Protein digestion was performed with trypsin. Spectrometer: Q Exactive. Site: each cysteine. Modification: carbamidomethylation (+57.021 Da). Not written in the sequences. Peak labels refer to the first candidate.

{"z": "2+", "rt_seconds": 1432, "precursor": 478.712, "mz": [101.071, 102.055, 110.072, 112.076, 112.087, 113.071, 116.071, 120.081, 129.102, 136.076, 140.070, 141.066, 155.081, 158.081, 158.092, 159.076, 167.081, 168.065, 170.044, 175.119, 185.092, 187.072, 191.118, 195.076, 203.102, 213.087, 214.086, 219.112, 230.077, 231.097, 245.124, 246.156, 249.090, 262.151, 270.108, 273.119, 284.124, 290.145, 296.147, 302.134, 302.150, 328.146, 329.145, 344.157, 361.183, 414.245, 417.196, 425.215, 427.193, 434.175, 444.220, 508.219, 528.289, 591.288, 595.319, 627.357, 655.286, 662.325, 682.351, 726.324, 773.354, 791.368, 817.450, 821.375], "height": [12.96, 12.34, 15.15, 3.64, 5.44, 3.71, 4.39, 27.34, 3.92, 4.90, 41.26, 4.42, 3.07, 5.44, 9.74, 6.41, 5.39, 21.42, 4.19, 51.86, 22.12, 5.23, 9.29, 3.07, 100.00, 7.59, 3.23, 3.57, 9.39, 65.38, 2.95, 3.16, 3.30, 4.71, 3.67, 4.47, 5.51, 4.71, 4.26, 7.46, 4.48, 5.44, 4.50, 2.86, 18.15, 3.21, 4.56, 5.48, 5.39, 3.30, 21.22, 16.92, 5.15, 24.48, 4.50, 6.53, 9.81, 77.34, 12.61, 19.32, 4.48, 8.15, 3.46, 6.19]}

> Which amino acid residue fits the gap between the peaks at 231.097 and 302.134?
The peaks are 71.037 apart, matching alanine (A) with residue mass 71.037.

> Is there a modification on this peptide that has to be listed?
Yes, it bears oxidation on M5.

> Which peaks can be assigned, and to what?
175.119 y1
290.145 y2
361.183 y3
508.219 y4
655.286 y5
328.146 y5^2
726.324 y6
231.097 b2
302.134 b3
158.092 y1-NH3
273.119 y2-NH3
344.157 y3-NH3
444.220 y4-CH4SO
591.288 y5-CH4SO
296.147 y5-CH4SO^2
662.325 y6-CH4SO
791.368 y7-CH4SO
213.087 b2-H2O
284.124 b3-H2O
203.102 a2
159.076 int. AD-CO
187.072 int. AD
191.118 int. AF-CO
219.112 int. AF
102.055 imm. E
112.087 imm. R-NH3
120.081 imm. F

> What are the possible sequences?
TEAFM[Oxidation]ADR (secure)